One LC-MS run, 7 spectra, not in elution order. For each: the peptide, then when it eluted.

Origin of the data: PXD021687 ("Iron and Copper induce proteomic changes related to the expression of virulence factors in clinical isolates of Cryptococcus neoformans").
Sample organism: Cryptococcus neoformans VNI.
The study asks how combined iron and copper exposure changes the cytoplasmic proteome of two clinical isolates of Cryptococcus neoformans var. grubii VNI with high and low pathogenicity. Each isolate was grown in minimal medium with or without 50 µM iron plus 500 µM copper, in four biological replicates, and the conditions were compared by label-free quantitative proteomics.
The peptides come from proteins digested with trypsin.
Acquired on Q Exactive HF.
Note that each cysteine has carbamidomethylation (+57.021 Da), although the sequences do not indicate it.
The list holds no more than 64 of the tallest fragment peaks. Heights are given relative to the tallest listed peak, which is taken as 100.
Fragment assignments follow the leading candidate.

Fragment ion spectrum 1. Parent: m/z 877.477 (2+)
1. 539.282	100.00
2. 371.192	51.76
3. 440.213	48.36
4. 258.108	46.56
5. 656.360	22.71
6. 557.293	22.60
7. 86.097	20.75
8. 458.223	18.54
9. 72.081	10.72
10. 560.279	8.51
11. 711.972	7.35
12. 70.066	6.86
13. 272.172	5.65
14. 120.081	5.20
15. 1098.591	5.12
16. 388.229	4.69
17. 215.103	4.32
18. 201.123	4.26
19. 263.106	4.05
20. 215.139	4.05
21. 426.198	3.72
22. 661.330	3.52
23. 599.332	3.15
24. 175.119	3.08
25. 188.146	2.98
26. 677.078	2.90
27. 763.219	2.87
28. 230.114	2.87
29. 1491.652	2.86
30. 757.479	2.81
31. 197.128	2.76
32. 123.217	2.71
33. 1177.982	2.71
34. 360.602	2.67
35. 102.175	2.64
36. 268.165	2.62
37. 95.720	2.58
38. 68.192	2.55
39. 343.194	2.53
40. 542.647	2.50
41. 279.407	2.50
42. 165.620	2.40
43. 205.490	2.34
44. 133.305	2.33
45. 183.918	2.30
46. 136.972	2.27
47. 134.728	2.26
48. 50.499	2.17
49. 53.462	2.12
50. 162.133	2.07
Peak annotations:
m/z 175.119: y(1) +R
m/z 388.229: y(3) +NV
m/z 560.279: y(5) +GD
m/z 661.330: y(6) +T
m/z 1098.591: y(11)
m/z 599.332: y(12) 2+ +V
m/z 258.108: b(3) +[+42.0106]-SGA
m/z 371.192: b(4) +L
m/z 458.223: b(5) +S
m/z 557.293: b(6) +V
m/z 656.360: b(7) +V
m/z 440.213: b(5)-H2O
m/z 539.282: b(6)-H2O
m/z 230.114: a(3)
m/z 343.194: a(4)
m/z 197.128: internal VP
m/z 201.123: internal LS
m/z 215.139: internal IT
m/z 268.165: internal VPA
m/z 70.066: imm P
m/z 72.081: imm V
m/z 86.097: imm L/I
Putative peptide: [+42.0106]-SGALSVVPAGVITGDNVR, probability 0.99
tR = 121.5 min

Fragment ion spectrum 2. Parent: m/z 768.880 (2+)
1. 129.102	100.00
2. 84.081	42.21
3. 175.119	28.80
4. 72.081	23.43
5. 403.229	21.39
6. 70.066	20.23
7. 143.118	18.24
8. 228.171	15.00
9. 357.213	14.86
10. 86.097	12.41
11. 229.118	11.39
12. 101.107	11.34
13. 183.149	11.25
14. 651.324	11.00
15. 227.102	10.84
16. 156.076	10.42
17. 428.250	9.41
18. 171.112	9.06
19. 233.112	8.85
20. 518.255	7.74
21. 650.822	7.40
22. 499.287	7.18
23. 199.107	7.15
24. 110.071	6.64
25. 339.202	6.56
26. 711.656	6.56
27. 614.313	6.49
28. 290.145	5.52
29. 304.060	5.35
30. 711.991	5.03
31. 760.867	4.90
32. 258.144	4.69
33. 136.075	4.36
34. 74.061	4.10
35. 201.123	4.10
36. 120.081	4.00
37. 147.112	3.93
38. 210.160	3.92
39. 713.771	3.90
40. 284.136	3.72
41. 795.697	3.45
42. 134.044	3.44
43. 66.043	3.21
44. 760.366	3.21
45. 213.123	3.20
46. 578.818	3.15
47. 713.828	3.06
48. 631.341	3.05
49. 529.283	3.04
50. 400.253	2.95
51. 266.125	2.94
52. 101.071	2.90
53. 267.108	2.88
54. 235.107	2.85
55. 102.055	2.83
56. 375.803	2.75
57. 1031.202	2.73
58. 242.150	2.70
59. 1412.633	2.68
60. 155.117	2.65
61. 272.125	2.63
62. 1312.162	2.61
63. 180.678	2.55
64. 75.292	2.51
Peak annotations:
m/z 175.119: y(1) +R
m/z 290.145: y(2) +D
m/z 403.229: y(3) +L
m/z 518.255: y(4) +D
m/z 631.341: y(5) +I
m/z 228.171: b(2) +KV
m/z 357.213: b(3) +E
m/z 428.250: b(4) +A
m/z 499.287: b(5) +A
m/z 614.313: b(6) +D
m/z 210.160: b(2)-H2O
m/z 339.202: b(3)-H2O
m/z 101.107: a(1)
m/z 400.253: a(4)
m/z 760.366: parent-NH3 2+
m/z 272.125: internal EAA
m/z 72.081: imm V
m/z 84.081: imm K-NH3
m/z 86.097: imm L/I
m/z 102.055: imm E
m/z 136.075: imm Y
m/z 760.867: parent-NH3 2+ 13C
Putative peptide: KVEAADEYIDLDR, probability 0.99
tR = 61.1 min

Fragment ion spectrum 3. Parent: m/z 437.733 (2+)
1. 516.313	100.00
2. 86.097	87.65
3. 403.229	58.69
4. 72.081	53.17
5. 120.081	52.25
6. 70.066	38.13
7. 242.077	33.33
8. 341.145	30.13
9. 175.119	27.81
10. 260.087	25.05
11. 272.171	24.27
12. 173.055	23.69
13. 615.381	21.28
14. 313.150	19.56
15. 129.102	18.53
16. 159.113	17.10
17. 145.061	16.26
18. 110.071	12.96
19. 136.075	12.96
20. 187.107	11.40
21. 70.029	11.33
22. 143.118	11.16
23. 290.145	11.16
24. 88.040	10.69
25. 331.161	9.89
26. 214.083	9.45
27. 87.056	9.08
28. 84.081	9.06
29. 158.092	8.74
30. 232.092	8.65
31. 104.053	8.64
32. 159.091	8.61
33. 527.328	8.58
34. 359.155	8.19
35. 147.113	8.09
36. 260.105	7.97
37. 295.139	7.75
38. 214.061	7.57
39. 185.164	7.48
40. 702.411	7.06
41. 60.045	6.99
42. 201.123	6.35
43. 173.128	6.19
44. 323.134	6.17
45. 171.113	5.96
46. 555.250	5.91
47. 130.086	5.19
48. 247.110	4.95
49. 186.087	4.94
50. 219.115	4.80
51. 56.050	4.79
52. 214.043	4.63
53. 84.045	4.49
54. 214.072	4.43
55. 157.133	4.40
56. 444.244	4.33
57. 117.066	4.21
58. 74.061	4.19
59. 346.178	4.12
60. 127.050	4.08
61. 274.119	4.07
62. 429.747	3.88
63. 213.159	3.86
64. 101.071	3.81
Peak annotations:
m/z 175.119: y(1) +R
m/z 290.145: y(2) +D
m/z 403.229: y(3) +L
m/z 516.313: y(4) +I
m/z 615.381: y(5) +V
m/z 702.411: y(6) +S
m/z 173.055: b(2) +DG
m/z 260.087: b(3) +S
m/z 359.155: b(4) +V
m/z 158.092: y(1)-NH3
m/z 242.077: b(3)-H2O
m/z 341.145: b(4)-H2O
m/z 88.040: a(1)
m/z 145.061: a(2)
m/z 232.092: a(3)
m/z 331.161: a(4)
m/z 159.113: internal SV-CO
m/z 185.164: internal VI-CO
m/z 187.107: internal SV
m/z 213.159: internal VI
m/z 60.045: imm S
m/z 72.081: imm V
m/z 86.097: imm L/I
Putative peptide: DGSVILDR, probability 0.99
tR = 56.0 min

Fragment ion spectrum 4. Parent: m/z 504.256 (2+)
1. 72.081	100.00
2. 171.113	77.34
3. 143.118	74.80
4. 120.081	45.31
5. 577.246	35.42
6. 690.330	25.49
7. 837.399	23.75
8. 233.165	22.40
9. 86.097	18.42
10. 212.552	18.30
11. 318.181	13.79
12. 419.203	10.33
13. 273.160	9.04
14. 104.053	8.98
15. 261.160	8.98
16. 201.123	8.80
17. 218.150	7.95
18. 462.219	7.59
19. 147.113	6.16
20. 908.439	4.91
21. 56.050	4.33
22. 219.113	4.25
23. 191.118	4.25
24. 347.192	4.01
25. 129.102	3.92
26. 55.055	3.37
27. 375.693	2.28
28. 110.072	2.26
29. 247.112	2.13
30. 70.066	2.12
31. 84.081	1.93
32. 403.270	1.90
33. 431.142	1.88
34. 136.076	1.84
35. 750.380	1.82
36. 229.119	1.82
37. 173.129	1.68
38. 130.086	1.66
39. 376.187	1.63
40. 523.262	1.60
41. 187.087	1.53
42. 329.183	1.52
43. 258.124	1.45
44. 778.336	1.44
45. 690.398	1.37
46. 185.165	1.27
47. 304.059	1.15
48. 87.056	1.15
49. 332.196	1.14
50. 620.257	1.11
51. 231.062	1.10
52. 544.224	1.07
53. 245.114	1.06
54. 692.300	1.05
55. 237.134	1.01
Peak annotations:
m/z 147.113: y(1) +K
m/z 218.150: y(2) +A
m/z 347.192: y(3) +E
m/z 462.219: y(4) +D
m/z 577.246: y(5) +D
m/z 690.330: y(6) +I
m/z 837.399: y(7) +F
m/z 419.203: y(7) 2+
m/z 908.439: y(8) +A
m/z 171.113: b(2) +VA
m/z 318.181: b(3) +F
m/z 129.102: y(1)-H2O
m/z 130.086: y(1)-NH3
m/z 201.123: y(2)-NH3
m/z 329.183: y(3)-H2O
m/z 143.118: a(2)
m/z 191.118: internal AF-CO
m/z 219.113: internal AF
m/z 229.119: internal ID
m/z 231.062: internal DD
m/z 233.165: internal FI-CO
m/z 261.160: internal FI
m/z 332.196: internal AFI
m/z 376.187: internal FID
m/z 431.142: internal DDEA
m/z 72.081: imm V
m/z 84.081: imm K-NH3
m/z 86.097: imm L/I
m/z 120.081: imm F
Putative peptide: VAFIDDEAK, probability 0.99
tR = 53.8 min

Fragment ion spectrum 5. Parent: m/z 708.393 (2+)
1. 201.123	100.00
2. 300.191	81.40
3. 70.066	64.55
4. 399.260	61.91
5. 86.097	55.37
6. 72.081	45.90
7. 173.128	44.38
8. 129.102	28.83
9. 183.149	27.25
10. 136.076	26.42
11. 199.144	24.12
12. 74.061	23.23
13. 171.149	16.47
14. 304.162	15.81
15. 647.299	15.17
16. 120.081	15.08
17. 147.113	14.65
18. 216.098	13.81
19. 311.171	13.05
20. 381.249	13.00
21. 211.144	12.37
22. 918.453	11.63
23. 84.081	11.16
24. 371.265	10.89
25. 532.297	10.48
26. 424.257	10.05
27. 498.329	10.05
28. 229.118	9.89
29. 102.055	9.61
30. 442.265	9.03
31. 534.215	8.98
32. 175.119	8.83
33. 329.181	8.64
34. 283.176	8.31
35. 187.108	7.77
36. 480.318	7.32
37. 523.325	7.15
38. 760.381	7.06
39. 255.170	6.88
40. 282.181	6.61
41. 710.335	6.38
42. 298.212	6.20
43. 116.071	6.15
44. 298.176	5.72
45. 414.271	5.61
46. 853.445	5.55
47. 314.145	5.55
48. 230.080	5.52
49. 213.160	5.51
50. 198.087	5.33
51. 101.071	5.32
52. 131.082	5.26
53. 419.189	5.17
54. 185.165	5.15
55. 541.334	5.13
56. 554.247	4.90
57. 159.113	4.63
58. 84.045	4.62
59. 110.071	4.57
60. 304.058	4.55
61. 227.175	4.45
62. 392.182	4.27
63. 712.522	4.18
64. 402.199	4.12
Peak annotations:
m/z 175.119: y(1) +R
m/z 304.162: y(2) +E
m/z 419.189: y(3) +D
m/z 534.215: y(4) +D
m/z 647.299: y(5) +L
m/z 760.381: y(6) +I
m/z 918.453: y(8) +GT
m/z 201.123: b(2) +TV
m/z 300.191: b(3) +V
m/z 399.260: b(4) +V
m/z 498.329: b(5) +V
m/z 282.181: b(3)-H2O
m/z 381.249: b(4)-H2O
m/z 480.318: b(5)-H2O
m/z 74.061: a(1)
m/z 173.128: a(2)
m/z 371.265: a(4)
m/z 171.149: internal VV-CO
m/z 199.144: internal VV
m/z 227.175: internal IL
m/z 229.118: internal LD
m/z 298.212: internal VVV
m/z 72.081: imm V
m/z 84.045: imm E-H2O
m/z 86.097: imm L/I
m/z 102.055: imm E
Putative peptide: TVVVVGTILDDER, probability 0.99
tR = 90.4 min

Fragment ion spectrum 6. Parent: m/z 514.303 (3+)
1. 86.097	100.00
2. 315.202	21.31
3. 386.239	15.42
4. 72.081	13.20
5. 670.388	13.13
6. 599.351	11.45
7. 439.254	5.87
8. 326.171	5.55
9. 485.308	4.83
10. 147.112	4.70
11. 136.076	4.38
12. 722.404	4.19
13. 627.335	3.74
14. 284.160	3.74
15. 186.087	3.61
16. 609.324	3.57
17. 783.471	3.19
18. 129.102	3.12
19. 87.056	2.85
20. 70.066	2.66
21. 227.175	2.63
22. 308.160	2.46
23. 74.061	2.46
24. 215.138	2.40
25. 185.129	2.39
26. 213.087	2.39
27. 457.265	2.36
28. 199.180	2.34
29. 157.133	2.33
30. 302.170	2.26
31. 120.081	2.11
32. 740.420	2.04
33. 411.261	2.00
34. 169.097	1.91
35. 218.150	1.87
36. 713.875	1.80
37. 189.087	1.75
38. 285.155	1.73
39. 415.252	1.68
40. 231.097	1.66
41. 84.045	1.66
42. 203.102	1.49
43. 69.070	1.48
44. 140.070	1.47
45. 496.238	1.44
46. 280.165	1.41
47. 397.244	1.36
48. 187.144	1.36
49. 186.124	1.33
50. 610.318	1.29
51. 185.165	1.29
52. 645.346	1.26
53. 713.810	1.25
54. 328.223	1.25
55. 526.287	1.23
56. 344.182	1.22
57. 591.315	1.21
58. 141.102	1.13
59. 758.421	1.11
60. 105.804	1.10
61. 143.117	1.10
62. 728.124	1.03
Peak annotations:
m/z 147.112: y(1) +K
m/z 74.061: y(1) 2+
m/z 218.150: y(2) +A
m/z 315.202: y(3) +P
m/z 386.239: y(4) +A
m/z 485.308: y(5) +V
m/z 599.351: y(6) +N
m/z 670.388: y(7) +A
m/z 783.471: y(8) +L
m/z 231.097: b(2) +ET
m/z 344.182: b(3) +I
m/z 457.265: b(4) +I
m/z 645.346: b(6) +ST
m/z 129.102: y(1)-H2O
m/z 213.087: b(2)-H2O
m/z 326.171: b(3)-H2O
m/z 439.254: b(4)-H2O
m/z 526.287: b(5)-H2O
m/z 627.335: b(6)-H2O
m/z 740.420: b(7)-H2O
m/z 203.102: a(2)
m/z 141.102: internal AP-CO
m/z 157.133: internal LA-CO
m/z 169.097: internal AP
m/z 185.129: internal LA
m/z 186.087: internal AN
m/z 187.144: internal TI-CO
m/z 189.087: internal ST
m/z 199.180: internal II-CO
m/z 215.138: internal TI
m/z 227.175: internal II
m/z 284.160: internal IST-H2O
m/z 285.155: internal ANV
m/z 302.170: internal IST
m/z 328.223: internal TII
m/z 415.252: internal TIIS
m/z 70.066: imm P
m/z 72.081: imm V
m/z 84.045: imm E-H2O
m/z 86.097: imm L/I
m/z 87.056: imm N
Putative peptide: ETIISTLLANVAPAK, probability 0.99
tR = 127.8 min

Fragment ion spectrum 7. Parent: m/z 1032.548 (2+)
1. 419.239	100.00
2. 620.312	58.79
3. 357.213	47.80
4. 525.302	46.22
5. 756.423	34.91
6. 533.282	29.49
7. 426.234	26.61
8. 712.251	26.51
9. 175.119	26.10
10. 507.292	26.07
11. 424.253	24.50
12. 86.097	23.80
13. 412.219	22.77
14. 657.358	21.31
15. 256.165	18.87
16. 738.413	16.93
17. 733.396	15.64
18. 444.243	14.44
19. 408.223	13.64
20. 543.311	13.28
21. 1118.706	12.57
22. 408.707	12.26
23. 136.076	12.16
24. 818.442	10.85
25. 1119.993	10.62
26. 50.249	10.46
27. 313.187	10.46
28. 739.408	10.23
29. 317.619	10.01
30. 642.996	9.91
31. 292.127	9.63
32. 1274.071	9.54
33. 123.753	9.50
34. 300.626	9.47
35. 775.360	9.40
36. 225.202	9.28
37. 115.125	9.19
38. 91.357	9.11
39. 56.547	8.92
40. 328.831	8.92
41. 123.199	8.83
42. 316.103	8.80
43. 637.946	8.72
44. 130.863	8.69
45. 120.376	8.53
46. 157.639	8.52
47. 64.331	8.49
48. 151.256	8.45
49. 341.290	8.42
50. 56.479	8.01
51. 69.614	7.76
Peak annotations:
m/z 175.119: y(1) +R
m/z 419.239: y(3) +PF
m/z 533.282: y(4) +N
m/z 620.312: y(5) +S
m/z 733.396: y(6) +I
m/z 256.165: b(3) +AAL
m/z 357.213: b(4) +T
m/z 444.243: b(5) +S
m/z 543.311: b(6) +V
m/z 657.358: b(7) +N
m/z 756.423: b(8) +V
m/z 426.234: b(5)-H2O
m/z 525.302: b(6)-H2O
m/z 738.413: b(8)-H2O
m/z 292.127: internal AGY
m/z 313.187: internal VNV
m/z 412.219: internal ISNP
m/z 86.097: imm L/I
m/z 136.076: imm Y
Putative peptide: AALTSVNVVQGAGYISNPFR, probability 0.99
tR = 108.7 min